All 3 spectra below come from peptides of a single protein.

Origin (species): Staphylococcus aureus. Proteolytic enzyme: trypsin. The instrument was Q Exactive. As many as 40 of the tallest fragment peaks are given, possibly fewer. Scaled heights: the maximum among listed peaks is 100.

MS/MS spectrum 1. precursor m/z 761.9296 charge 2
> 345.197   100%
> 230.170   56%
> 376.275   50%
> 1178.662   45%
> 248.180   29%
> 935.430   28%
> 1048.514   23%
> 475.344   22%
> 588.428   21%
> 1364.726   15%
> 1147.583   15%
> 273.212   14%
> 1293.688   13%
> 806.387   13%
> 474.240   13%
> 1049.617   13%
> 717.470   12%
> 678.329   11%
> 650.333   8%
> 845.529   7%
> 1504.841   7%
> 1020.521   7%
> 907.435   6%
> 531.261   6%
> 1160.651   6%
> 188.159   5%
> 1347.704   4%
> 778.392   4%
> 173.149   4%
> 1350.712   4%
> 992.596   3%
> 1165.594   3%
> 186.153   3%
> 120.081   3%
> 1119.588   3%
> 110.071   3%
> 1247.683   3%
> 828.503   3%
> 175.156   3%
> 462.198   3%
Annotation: [(376.275, "y1 +K[+229.1629]"), (475.344, "y2 +V"), (588.428, "y3 +L"), (717.470, "y4 +E"), (845.529, "y5 +Q"), (992.596, "y6 +F"), (1049.617, "y7 +G"), (1178.662, "y8 +E"), (345.197, "b1 +[+229.1629]-N[+0.9840]"), (474.240, "b2 +E"), (531.261, "b3 +G"), (678.329, "b4 +F"), (806.387, "b5 +Q"), (935.430, "b6 +E"), (1048.514, "b7 +L"), (1147.583, "b8 +V"), (828.503, "y5-NH3"), (1160.651, "y8-H2O"), (650.333, "a4"), (778.392, "a5"), (907.435, "a6"), (1020.521, "a7"), (1119.588, "a8"), (462.198, "int EGFQ"), (120.081, "imm F"), (230.170, "cleaved tag")]
Call: [+229.1629]-N[+0.9840]EGFQELVK[+229.1629]
P(correct): 0.99

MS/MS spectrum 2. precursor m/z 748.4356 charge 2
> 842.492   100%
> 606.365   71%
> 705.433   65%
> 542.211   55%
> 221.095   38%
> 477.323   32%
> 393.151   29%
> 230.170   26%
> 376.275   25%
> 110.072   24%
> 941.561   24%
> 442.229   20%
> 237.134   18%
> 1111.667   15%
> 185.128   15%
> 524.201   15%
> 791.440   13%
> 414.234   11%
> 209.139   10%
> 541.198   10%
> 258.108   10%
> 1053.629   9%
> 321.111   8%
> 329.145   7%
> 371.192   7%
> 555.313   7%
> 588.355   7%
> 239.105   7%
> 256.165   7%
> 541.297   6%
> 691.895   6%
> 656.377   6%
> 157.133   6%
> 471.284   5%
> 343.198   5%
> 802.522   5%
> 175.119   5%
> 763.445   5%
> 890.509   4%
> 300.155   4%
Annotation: [(376.275, "y1 +K[+229.1629]"), (477.323, "y2 +T"), (606.365, "y3 +E"), (705.433, "y4 +V"), (842.492, "y5 +H"), (941.561, "y6 +V"), (471.284, "y6++"), (1111.667, "y8 +GL"), (656.377, "y10++ +AE"), (691.895, "y11++ +A"), (185.128, "b2 +IA"), (256.165, "b3 +A"), (442.229, "b5 +EG"), (555.313, "b6 +L"), (791.440, "b8 +VH"), (890.509, "b9 +V"), (588.355, "y3-H2O"), (157.133, "a2"), (414.234, "a5"), (763.445, "a8"), (209.139, "int VH-CO"), (237.134, "int VH"), (258.108, "int AEG"), (300.155, "int EGL"), (329.145, "int AAEG"), (371.192, "int AEGL"), (110.072, "imm H"), (230.170, "cleaved tag")]
Call: IAAEGLVHVETK[+229.1629]
P(correct): 0.99

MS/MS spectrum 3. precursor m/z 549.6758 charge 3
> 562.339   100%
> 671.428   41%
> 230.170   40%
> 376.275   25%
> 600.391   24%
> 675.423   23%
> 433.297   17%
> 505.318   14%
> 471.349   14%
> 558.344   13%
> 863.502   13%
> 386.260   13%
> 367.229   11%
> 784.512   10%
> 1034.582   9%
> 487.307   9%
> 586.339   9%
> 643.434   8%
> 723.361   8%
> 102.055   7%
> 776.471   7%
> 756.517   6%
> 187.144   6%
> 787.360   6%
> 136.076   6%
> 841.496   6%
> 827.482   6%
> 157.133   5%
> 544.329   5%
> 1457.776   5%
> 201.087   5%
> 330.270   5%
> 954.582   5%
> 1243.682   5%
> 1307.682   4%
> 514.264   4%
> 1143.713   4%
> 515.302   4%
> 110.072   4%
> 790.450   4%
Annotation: [(376.275, "y1 +K[+229.1629]"), (505.318, "y2 +E"), (562.339, "y3 +G"), (675.423, "y4 +I"), (776.471, "y5 +T"), (863.502, "y6 +S"), (471.349, "b2 +IK[+229.1629]"), (600.391, "b3 +E"), (671.428, "b4 +A"), (784.512, "b5 +I"), (487.307, "y2-H2O"), (544.329, "y3-H2O"), (954.582, "b7-H2O"), (643.434, "a4"), (756.517, "a5"), (201.087, "int EA"), (558.344, "int K[+229.1629]EA"), (102.055, "imm E"), (230.170, "cleaved tag")]
Call: IK[+229.1629]EAISTIGEK[+229.1629]
P(correct): 0.99

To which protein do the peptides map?
Elongation factor Ts (tsf, P64054).

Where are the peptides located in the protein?
IAAEGLVHVETK (56-67), NEGFQELVK (86-94), IKEAISTIGEK (126-136).

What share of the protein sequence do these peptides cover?
Coverage = 32/293 residues = 11%.